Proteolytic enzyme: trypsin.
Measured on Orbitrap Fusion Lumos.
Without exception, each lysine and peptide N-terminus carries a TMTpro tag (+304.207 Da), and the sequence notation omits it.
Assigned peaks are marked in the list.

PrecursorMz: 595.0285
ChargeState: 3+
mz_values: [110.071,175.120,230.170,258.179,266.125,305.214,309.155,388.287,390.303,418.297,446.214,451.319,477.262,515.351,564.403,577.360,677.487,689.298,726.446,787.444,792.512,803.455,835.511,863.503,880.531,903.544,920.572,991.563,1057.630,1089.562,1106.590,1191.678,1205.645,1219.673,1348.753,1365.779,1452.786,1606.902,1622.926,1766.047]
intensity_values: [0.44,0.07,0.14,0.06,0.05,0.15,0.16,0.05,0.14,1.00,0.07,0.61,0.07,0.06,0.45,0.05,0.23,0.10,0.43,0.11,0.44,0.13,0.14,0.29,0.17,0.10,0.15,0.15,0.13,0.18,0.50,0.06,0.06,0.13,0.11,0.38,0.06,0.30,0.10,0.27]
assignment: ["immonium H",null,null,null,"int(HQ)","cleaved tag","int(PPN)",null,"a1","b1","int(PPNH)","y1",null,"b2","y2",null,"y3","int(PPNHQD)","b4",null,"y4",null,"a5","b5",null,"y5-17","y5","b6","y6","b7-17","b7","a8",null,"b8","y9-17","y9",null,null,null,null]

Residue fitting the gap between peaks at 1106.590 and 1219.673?
Taking the difference yields 113.083, in agreement with leucine or isoleucine (L/I), residue mass 113.084.

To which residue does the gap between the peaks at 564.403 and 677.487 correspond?
The gap is 113.084, which matches leucine or isoleucine (L/I), residue mass 113.084.

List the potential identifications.
LPPNHQDLLK, 99%